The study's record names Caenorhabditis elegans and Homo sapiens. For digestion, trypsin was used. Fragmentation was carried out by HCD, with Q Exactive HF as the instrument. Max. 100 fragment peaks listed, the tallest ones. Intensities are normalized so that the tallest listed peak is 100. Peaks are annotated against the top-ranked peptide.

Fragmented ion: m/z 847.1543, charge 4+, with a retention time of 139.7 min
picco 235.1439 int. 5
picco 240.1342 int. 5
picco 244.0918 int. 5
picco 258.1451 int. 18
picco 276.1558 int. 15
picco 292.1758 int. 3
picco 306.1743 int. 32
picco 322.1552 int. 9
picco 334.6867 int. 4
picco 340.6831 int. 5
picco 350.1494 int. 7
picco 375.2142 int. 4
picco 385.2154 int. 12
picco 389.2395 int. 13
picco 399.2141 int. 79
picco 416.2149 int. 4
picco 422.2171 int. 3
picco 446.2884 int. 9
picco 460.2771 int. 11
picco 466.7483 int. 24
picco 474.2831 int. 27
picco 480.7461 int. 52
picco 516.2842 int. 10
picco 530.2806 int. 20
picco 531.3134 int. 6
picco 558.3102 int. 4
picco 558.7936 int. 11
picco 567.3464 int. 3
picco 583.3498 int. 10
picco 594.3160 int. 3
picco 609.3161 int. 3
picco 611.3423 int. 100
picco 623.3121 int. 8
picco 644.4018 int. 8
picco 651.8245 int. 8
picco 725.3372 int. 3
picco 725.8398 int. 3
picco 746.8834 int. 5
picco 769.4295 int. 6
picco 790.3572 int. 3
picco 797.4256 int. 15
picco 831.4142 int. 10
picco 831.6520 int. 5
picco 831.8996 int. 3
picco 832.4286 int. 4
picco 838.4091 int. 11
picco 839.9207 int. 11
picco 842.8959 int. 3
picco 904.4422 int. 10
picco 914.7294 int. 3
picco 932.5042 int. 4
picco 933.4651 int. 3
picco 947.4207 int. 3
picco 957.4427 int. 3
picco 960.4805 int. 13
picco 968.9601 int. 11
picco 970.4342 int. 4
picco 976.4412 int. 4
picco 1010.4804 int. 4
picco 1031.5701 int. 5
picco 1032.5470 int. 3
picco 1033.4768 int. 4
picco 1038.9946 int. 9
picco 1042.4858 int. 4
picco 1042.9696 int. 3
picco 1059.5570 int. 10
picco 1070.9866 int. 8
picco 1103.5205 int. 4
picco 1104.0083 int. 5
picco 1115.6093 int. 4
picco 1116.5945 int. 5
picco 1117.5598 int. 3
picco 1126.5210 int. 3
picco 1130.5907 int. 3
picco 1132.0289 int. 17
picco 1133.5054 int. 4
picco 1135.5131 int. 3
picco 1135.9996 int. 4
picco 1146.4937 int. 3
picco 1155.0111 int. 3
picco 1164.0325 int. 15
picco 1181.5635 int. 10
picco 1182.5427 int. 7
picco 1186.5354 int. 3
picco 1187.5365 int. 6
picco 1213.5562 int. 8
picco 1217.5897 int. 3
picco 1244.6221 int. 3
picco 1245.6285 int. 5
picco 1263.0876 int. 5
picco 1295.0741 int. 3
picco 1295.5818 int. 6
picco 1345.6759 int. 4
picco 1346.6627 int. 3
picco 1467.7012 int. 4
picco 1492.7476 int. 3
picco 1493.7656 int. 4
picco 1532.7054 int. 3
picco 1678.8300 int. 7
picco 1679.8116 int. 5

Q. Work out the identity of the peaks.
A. 276.16 is y2+ +EK, 389.24 is y3+ +L, 460.28 is y4+ +A, 531.31 is y5+ +A, 644.40 is y6+ +L, 1115.61 is y10+, 558.31 is y10++, 1492.75 is y13+ +FTE, 746.88 is y13++, 1678.83 is y15+ +GE, 839.92 is y15++, 904.44 is y16++ +E, 968.96 is y17++ +E, 1042.49 is y18++ +M[+15.9949], 1070.99 is y19++ +G, 1135.51 is y20++ +E, 1164.03 is y21++ +G, 1213.56 is y22++ +V, 1295.07 is y23++ +Y, 375.21 is b3+ +RAF, 474.28 is b4+ +V, 611.34 is b5+ +H, 306.17 is b5++, 797.43 is b6+ +W, 399.21 is b6++, 960.48 is b7+ +Y, 480.75 is b7++, 1059.56 is b8+ +V, 530.28 is b8++, 558.79 is b9++ +G, 1245.63 is b10+ +E, 623.31 is b10++, 651.82 is b11++ +G, 725.34 is b12++ +M[+15.9949], 947.42 is b16++, 1136.00 is b19++ +FTE, 914.73 is b23+++, 258.15 is y2-H2O+, 831.41 is y15-NH3++, 1010.48 is y18-CH4SO++, 1033.48 is y18-H2O++, 1038.99 is y19-CH4SO++, 1126.52 is y20-H2O++, 1132.03 is y21-CH4SO++, 1155.01 is y21-H2O++, 1181.56 is y22-CH4SO++, 1263.09 is y23-CH4SO++, 594.32 is b5-NH3+, 446.29 is a4+, 583.35 is a5+, 769.43 is a6+, 842.90 is p-NH3++++, 244.09 is int GEG, 322.16 is int WY-CO, 350.15 is int WY, 725.84 is b12++ M+1, 1295.58 is y23++ M+1

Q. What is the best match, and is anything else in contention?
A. RAFVHWYVGEGM[+15.9949]EEGEFTEAREDLAALEK [99%]

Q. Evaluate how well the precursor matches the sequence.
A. The m/z should be 847.1503 in theory, so the error is +4.7 ppm.

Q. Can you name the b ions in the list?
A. b3, b4, b5, b6, b7, b8, b9, b10, b11, b12, b16, b19 and b23.